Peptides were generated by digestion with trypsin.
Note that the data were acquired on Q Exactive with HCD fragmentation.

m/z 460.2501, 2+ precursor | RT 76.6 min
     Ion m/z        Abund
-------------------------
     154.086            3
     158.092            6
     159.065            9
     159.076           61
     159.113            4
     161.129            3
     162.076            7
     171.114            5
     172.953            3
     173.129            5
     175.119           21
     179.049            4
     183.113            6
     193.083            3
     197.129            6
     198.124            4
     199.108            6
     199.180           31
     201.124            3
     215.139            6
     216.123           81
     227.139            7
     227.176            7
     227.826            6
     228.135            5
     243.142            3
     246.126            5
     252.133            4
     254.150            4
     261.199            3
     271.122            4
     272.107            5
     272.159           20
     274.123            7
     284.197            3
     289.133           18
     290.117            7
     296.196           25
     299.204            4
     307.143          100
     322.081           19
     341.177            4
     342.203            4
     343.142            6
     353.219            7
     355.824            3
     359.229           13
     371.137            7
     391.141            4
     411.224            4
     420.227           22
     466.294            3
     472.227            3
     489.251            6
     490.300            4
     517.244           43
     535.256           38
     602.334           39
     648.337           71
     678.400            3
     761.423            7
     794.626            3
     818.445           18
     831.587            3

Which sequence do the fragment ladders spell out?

The precursor sits at m/z 460.2501 with charge 2+, so the neutral mass is 918.486 Da.

y series, read from the C-terminus, beginning at water plus a proton (19.018):
y2 307.143: +288.125 = a gap that may be C(+57.02) + K (this step gives no order)
y3 420.227: +113.084 = L/I
y4 535.256: +115.029 = tentatively D
y5 648.337: +113.081 = L/I
y6 761.423: +113.086 = L/I
y7 818.445: +57.022 = G
Last y ion to MH+: 101.05 = T

Take a proton (1.007) as the start and read the b series from the N-terminus:
b2 159.076: +158.069 = a gap that may be A + S, or G + T (this step gives no order)
b3 272.159: +113.083 = L/I

Partial sequence: TGLL<gap 115.029>L<gap 288.125>. Mass does not tell L from I, so L stands for either.

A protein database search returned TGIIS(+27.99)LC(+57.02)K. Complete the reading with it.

S(+27.99) weighs 115.027, for the gap of 115.029.
C(+57.02)K weighs 288.126, for the gap of 288.125.
The whole peptide comes to 918.484 Da, against 918.486 measured.

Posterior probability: 0.90
Peak labels: b2 (159.076), internal-GI (171.114), internal-II-CO (199.180), internal-II (227.176), internal-LC(+57.02)-CO (246.126), b3-H2O (254.150), b3 (272.159), internal-LC(+57.02) (274.123), internal-GII (284.197), y2-H2O (289.133), y2-NH3 (290.117), y2 (307.143), internal-IIS(+27.99) (342.203), y3 (420.227), y4-H2O (517.244), y4 (535.256), y5 (648.337), y6 (761.423), y7 (818.445)